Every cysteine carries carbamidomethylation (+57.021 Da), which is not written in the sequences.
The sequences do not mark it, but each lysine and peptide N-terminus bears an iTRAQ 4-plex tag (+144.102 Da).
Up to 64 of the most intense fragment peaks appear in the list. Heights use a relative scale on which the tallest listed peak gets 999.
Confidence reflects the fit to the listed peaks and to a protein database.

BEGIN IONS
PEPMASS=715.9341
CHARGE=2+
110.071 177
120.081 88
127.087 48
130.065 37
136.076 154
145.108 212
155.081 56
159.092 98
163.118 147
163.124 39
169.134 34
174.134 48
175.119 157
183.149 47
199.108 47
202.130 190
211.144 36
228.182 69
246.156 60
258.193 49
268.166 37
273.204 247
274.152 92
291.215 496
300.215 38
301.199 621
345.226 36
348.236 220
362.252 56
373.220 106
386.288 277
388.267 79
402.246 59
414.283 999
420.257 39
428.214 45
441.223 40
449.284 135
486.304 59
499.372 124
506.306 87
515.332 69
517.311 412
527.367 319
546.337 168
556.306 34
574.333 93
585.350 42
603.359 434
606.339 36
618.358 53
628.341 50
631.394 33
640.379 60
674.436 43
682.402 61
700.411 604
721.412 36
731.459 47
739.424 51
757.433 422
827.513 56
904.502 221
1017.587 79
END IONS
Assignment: GVLLFGPPGTGK (99%)
Elemental formula: C62[13C]6H111N15[15N]2O16
Monoisotopic mass: 1429.8537 Da
Precursor error: -0.0 ppm
Explained intensity: 68%
Backbone bonds with an ion: 11 of 11
Taxon: Mus musculus
Precursor neutral mass: 1429.854 Da
Fragment annotation:
* 120.081 = imm(F)
* 127.087 = internal GP-CO
* 145.108 = intact tag
* 155.081 = internal GP
* 174.134 = a1
* 202.130 = b1
* 273.204 = a2
* 291.215 = y1
* 301.199 = b2
* 348.236 = y2
* 386.288 = a3
* 414.283 = b3
* 449.284 = y3
* 499.372 = a4
* 506.306 = y4
* 527.367 = b4
* 585.350 = y5-H2O
* 603.359 = y5
* 674.436 = b5
* 682.402 = y6-H2O
* 700.411 = y6
* 731.459 = b6
* 739.424 = y7-H2O
* 757.433 = y7
* 904.502 = y8
* 1017.587 = y9

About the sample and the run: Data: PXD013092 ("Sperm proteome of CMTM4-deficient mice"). The sample under study is from Mus musculus. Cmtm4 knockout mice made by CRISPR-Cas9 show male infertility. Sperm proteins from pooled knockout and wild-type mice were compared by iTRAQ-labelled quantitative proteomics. Sample details: material: sperm; itraq mix: Cmtm4 knockout and wild type. Enzyme: trypsin. The mass spectrometer used for acquisition was Q Exactive.